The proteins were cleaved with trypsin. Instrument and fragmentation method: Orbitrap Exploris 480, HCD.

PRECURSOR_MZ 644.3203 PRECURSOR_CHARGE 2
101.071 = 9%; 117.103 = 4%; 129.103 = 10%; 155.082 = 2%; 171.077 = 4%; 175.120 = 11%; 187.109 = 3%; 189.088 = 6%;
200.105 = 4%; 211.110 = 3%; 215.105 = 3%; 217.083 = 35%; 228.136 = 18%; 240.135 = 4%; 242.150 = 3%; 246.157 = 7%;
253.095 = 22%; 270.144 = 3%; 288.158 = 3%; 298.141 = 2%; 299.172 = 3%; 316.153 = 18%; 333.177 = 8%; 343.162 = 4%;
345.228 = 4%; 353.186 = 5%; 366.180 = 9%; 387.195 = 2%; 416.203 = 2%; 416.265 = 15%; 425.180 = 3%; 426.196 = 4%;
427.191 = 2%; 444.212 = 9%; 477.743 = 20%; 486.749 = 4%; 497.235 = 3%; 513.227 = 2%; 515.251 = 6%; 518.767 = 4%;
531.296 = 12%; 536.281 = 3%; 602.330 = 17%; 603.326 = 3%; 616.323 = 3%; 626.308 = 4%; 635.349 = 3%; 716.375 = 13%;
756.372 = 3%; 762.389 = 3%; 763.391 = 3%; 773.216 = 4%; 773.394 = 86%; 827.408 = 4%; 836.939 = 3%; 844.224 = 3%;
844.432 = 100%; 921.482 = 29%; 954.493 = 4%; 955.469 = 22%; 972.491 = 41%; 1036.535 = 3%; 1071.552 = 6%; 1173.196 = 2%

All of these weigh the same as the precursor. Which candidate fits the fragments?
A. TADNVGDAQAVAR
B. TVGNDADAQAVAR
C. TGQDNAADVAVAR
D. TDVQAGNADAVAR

Option D, TDVQAGNADAVAR. The b and y ion matches total 4 for A, 4 for B, 4 for C and 18 for D.

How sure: 99%
Peaks accounted for: 175.120 y1, 246.157 y2, 345.228 y3, 416.265 y4, 531.296 y5, 602.330 y6, 716.375 y7, 773.394 y8, 387.195 y8++, 844.432 y9, 972.491 y10, 486.749 y10++, 1071.552 y11, 536.281 y11++, 217.083 b2, 316.153 b3, 444.212 b4, 515.251 b5, 756.372 y8-NH3, 827.408 y9-NH3, 954.493 y10-H2O, 955.469 y10-NH3, 477.743 y10-H2O++, 298.141 b3-H2O, 426.196 b4-H2O, 427.191 b4-NH3, 497.235 b5-H2O, 189.088 a2, 288.158 a3, 187.109 int DV-CO, 200.105 int QA, 215.105 int DV, 228.136 int VQ, 242.150 int AVA, 299.172 int VQA, 343.162 int DVQ, 101.071 imm(Q)